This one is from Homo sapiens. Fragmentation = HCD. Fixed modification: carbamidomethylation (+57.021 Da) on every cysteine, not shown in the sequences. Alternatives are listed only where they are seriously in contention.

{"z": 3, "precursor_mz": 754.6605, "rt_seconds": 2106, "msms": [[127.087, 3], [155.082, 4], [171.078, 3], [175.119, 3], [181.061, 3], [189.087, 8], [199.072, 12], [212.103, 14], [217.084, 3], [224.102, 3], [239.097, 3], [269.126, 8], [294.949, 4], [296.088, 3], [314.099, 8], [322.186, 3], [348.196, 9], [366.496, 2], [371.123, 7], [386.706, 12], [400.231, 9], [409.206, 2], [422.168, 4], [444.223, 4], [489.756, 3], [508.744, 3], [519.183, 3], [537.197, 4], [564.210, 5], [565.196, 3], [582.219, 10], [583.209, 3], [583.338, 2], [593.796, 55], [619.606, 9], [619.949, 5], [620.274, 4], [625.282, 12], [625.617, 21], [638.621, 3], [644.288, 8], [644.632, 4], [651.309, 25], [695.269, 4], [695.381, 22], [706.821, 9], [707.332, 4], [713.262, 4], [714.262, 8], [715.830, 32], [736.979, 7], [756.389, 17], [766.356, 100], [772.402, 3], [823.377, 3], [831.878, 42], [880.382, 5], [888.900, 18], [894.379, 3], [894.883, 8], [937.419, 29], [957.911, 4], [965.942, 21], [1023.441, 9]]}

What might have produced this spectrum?
ESDGPNMTEN[Deamidated]GLEDESRPQR (prob. 0.99)

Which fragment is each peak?
766.356 [y_13²⁺] | 593.796 [y_10²⁺] | 831.878 [y_14²⁺] | 715.830 [y_12²⁺] | 937.419 [y_16²⁺] | 651.309 [y_11²⁺] | 965.942 [y_17²⁺] | 888.900 [y_15²⁺] | 212.103 [internal-PN] | 199.072 [b_2-H2O] | 386.706 [y_6²⁺] | 582.219 [b_6-H2O] | 400.231 [y_3] | 1023.441 [y_18²⁺] | 706.821 [y_12-H2O²⁺] | 644.288 [y_17³⁺] | 189.087 [a_2] | 314.099 [b_3-H2O] | 269.126 [internal-GPN] | 371.123 [b_4-H2O] | 880.382 [y_15-NH3²⁺] | 444.223 [y_7²⁺] | 155.082 [internal-GP] | 713.262 [b_7-H2O] | 772.402 [y_6] | 322.186 [y_5²⁺] | 175.119 [y_1] | 217.084 [b_2] | 508.744 [y_8²⁺] | 583.209 [b_6-NH3] | 127.087 [internal-GP-CO]